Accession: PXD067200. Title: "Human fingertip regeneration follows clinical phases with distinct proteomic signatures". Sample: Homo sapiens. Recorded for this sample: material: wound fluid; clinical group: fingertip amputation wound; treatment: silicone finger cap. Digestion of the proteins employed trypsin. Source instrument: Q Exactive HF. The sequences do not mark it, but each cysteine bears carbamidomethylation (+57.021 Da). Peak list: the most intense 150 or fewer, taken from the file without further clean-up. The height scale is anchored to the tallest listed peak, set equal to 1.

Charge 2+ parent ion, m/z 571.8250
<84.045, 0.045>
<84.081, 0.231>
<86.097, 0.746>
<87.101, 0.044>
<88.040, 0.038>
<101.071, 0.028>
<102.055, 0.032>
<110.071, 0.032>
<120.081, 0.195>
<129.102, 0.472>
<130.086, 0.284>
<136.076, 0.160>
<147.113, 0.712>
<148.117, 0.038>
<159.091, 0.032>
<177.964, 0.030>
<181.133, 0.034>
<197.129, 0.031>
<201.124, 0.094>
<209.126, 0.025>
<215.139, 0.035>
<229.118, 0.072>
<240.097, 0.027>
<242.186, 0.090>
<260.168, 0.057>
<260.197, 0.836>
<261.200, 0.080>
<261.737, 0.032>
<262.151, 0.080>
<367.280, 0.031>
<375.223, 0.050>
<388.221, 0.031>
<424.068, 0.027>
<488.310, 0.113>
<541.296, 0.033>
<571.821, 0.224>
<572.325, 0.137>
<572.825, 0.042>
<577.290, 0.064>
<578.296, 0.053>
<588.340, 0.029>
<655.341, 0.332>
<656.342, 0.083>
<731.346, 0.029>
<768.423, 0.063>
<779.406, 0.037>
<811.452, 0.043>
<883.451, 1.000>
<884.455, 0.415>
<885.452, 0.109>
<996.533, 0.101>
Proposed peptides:
  VPEKSINDLK [highly likely]
  VPEKSNIDLK [less likely]
The order of two neighbouring residues is in doubt.
Theoretical neutral mass: 1141.6343 Da
Share of listed intensity explained: 80%
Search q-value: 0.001
Source protein: Trafficking protein particle complex subunit 8 (TRAPPC8, Q9Y2L5)
Organism: Homo sapiens
Order not fixed by the main ion series: V1-P2, E3-S5, I6-N7
Assignments (best match):
- b8, 883.451
- y2, 260.197
- immonium L/I, 86.097
- y1, 147.113
- y1-H2O, 129.102
- b8 iso1, 884.455
- y1-NH3, 130.086
- immonium K-NH3, 84.081
- parent++, 571.821
- parent++ iso1, 572.325
- b8 iso2, 885.452
- b9, 996.533
- SI internal, 201.124
- y2-H2O, 242.186
- y2 iso1, 261.200
- b5-H2O++, 262.151
- DL internal, 229.118
- b7, 768.423
- y3, 375.223
- immonium E-H2O, 84.045
- immonium L/I iso1, 87.101
- parent++ iso2, 572.825
- immonium D, 88.040
- y1 iso1, 148.117
- b5, 541.296
- immonium E, 102.055
- b2, 197.129